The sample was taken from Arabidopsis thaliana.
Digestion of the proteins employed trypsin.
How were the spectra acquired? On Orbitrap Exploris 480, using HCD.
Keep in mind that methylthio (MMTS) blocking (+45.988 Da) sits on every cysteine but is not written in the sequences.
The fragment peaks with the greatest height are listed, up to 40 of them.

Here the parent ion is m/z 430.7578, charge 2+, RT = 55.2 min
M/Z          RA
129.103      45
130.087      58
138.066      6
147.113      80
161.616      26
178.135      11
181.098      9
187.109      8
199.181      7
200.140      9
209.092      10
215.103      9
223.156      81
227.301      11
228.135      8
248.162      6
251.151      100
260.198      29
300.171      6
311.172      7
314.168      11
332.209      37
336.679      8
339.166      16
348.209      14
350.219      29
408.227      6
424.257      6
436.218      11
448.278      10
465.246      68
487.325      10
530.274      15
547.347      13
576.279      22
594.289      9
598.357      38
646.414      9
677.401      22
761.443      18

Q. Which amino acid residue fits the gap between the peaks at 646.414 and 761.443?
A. Difference 115.029, in line with aspartate (D) (residue mass 115.027).

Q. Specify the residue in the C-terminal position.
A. Lysine, K.

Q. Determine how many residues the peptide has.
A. Residue count: 8.

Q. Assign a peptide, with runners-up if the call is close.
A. VDVVSLTK
Est. probability: 0.99

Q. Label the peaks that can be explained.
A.
  129.103 y1-H2O
  130.087 y1-NH3
  147.113 y1
  187.109 a2
  215.103 b2
  248.162 y2
  448.278 y4
  547.347 y5
  646.414 y6
  761.443 y7

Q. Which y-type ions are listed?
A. y1, y2, y4, y5, y6 and y7.